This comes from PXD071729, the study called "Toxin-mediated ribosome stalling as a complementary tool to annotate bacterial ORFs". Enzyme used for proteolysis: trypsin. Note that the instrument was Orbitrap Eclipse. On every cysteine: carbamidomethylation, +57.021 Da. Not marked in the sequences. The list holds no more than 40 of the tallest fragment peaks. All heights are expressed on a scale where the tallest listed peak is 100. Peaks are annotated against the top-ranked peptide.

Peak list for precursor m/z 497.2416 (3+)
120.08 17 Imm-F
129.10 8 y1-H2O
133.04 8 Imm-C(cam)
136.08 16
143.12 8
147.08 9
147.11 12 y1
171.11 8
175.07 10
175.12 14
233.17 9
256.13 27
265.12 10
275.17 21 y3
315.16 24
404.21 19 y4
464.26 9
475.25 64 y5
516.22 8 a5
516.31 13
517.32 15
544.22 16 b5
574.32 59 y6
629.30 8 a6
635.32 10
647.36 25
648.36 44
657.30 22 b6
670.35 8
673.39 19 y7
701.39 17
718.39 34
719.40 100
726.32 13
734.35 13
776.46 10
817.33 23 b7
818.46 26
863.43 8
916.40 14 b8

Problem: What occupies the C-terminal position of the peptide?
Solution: It is lysine (K).

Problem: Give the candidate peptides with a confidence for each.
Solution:
1. GDSHFICVVAEGAK, high, 99%

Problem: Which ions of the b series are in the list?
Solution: b5, b6, b7 and b8.